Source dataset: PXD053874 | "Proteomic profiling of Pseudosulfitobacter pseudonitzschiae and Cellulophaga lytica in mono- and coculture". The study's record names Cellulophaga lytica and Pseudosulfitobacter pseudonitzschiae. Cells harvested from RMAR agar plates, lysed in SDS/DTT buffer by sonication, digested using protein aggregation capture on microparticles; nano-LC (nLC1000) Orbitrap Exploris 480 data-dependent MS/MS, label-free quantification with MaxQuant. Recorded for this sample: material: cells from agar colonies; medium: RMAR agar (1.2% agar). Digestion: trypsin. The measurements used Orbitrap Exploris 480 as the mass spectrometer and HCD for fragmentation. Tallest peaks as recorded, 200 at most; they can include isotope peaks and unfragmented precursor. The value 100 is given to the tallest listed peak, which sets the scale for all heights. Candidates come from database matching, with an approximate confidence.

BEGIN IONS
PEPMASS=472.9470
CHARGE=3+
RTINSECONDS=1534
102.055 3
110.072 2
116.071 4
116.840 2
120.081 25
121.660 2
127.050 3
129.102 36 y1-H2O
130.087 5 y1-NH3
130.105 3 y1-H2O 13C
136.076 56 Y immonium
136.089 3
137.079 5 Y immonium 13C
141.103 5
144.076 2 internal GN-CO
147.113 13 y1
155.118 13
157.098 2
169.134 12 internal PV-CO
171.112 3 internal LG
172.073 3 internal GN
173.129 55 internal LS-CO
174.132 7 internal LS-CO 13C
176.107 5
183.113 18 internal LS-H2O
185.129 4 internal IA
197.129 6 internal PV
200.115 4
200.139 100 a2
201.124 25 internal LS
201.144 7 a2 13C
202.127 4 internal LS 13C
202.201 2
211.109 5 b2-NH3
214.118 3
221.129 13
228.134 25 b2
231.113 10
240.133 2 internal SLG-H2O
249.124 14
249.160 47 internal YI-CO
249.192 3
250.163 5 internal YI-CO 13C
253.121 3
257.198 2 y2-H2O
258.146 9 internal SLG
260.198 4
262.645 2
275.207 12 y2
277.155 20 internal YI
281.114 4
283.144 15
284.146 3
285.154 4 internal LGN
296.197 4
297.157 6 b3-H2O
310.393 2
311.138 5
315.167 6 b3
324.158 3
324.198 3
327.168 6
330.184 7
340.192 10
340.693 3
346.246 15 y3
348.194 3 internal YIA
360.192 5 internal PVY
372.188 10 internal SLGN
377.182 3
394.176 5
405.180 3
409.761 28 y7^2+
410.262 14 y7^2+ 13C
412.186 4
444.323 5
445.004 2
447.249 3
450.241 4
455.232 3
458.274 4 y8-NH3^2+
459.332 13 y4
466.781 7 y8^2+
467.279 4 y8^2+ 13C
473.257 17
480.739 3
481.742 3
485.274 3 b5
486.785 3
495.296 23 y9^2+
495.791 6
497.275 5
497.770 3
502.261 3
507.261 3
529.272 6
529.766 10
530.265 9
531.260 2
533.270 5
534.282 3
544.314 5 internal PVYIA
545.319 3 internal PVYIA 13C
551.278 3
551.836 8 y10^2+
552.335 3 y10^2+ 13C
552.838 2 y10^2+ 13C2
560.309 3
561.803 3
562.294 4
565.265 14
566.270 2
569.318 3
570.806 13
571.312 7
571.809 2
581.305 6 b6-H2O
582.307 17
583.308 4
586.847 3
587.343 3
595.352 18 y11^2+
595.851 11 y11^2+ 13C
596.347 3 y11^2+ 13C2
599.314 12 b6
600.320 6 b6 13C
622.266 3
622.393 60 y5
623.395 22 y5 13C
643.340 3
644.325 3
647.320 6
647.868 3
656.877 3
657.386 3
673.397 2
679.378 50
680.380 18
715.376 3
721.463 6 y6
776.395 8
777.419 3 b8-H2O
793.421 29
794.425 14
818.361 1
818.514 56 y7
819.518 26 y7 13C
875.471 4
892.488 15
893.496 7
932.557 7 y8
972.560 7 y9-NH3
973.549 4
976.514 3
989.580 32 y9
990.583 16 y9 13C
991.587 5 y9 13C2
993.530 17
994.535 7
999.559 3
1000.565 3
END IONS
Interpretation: NLSLGNPVYIAKK (almost certain, 99%)
Modified residues: none
Molecular formula: C65H109N17O18
Precursor mass error: +3.9 ppm
Matched intensity: 61%
Bonds covered: 11 of 12
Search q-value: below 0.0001
Protein: DUF3999 domain-containing protein (Celly_0473, F0R9I6)
Residues: 361-373
Protein's organism: Cellulophaga lytica